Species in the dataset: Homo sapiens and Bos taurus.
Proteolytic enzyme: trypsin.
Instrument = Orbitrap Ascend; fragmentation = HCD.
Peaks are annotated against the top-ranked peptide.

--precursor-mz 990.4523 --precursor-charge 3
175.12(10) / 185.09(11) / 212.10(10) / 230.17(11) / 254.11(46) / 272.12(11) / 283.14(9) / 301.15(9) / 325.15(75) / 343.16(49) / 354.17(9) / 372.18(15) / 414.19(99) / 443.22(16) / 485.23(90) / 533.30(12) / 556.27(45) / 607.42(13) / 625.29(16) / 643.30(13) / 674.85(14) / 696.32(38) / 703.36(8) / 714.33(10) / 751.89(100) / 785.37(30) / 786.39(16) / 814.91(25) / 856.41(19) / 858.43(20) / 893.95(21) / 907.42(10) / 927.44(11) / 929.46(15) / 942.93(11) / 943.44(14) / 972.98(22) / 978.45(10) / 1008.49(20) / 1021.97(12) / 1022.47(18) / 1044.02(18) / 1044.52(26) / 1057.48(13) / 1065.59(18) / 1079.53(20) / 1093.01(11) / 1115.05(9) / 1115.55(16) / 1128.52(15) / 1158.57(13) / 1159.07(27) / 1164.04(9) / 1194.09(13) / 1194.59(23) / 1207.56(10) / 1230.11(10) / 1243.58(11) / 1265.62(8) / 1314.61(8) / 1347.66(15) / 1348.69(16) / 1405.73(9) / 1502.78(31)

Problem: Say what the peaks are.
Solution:
175.12  y1
607.42  y2
1065.59  y8
533.30  y8^2
1348.69  y11
674.85  y11^2
1405.73  y12
703.36  y12^2
1502.78  y13
751.89  y13^2
907.42  y16^2
942.93  y17^2
978.45  y18^2
1021.97  y19^2
1057.48  y20^2
1093.01  y21^2
1128.52  y22^2
1164.04  y23^2
1207.56  y24^2
185.09  b2
272.12  b3
343.16  b4
414.19  b5
485.23  b6
556.27  b7
643.30  b8
714.33  b9
785.37  b10
856.41  b11
927.44  b12
1243.58  b16
814.91  y15-H3PO4^2
858.43  y16-H3PO4^2
893.95  y17-H3PO4^2
929.46  y18-H3PO4^2
972.98  y19-H3PO4^2
1008.49  y20-H3PO4^2
1044.02  y21-H3PO4^2
1079.53  y22-H3PO4^2
1115.05  y23-H3PO4^2
1158.57  y24-H3PO4^2
1194.09  y25-H3PO4^2
254.11  b3-H2O
325.15  b4-H2O
625.29  b8-H2O
696.32  b9-H2O
212.10  int(GPG)
301.15  int(ASAA)
943.44  y17^2 M+1
1022.47  y19^2 M+1
1044.52  y21-H3PO4^2 M+1
1115.55  y23-H3PO4^2 M+1
1159.07  y24-H3PO4^2 M+1
1194.59  y25-H3PO4^2 M+1

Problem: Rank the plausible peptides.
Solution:
#1 (ac)-AASAAAASAAAASAASGS(ph)PGPGEGSAGGEK(tmtpro)R - 98%

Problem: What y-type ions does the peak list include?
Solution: y1, y2, y8, y11, y12, y13, y16, y17, y18, y19, y20, y21, y22, y23 and y24.

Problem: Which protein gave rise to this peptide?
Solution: Transcription intermediary factor 1-beta (TRIM28, Q13263, Homo sapiens), residues 2 to 32.

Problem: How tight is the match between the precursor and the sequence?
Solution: That is an error of -16.7 ppm, since the calculated m/z is 990.4689.

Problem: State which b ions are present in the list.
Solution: b2, b3, b4, b5, b6, b7, b8, b9, b10, b11, b12 and b16.